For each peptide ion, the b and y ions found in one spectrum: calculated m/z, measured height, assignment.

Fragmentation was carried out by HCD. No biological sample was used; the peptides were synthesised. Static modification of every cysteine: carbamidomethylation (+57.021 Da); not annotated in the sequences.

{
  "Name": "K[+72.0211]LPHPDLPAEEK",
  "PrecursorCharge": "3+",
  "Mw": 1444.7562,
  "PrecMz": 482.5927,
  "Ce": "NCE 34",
  "data": [[147.113, 37, "y1"], [276.155, 14, "y2"], [287.148, 9, "y5^2"], [314.207, 23, "b2"], [380.703, 11, "b6^2"], [405.198, 9, "y3"], [411.260, 8, "b3"], [437.245, 4, "b7^2"], [449.729, 11, "y8^2"], [476.235, 9, "y4"], [518.259, 12, "y9^2"], [548.319, 13, "b4"], [566.785, 8, "y10^2"], [573.288, 72, "y5"], [686.372, 29, "y6"], [760.399, 8, "b6"], [801.399, 16, "y7"], [873.483, 16, "b7"], [898.452, 100, "y8"], [1035.510, 4, "y9"]]
}

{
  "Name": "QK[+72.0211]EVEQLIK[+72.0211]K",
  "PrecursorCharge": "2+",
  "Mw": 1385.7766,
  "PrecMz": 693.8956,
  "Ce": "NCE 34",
  "data": [[147.113, 27, "y1"], [329.182, 18, "b2"], [347.229, 100, "y2"], [458.225, 11, "b3"], [460.313, 31, "y3"], [557.293, 3, "b4"], [573.397, 20, "y4"], [686.336, 6, "b5"], [701.456, 14, "y5"], [830.498, 35, "y6"], [927.478, 3, "b7"], [929.567, 22, "y7"], [1058.609, 36, "y8"]]
}

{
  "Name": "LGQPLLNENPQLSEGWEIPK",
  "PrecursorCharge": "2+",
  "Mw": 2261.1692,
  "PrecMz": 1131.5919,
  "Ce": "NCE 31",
  "data": [[147.113, 32, "y1"], [171.113, 29, "b2"], [244.166, 83, "y2"], [299.171, 30, "b3"], [357.250, 14, "y3"], [396.224, 20, "b4"], [486.292, 16, "y4"], [509.308, 22, "b5"], [622.392, 22, "b6"], [729.393, 23, "y6"], [858.436, 28, "y7"], [865.478, 6, "b8"], [877.441, 24, "y15^2"], [945.468, 54, "y8"], [979.521, 11, "b9"], [982.510, 41, "y17^2"], [1046.539, 5, "y18^2"], [1058.552, 2, "y9"], [1186.610, 15, "y10"], [1204.632, 8, "b11"], [1283.663, 100, "y11"], [1397.706, 14, "y12"], [1526.749, 38, "y13"], [1640.792, 14, "y14"], [1753.875, 3, "y15"], [1905.934, 16, "b17"], [1964.012, 8, "y17"]]
}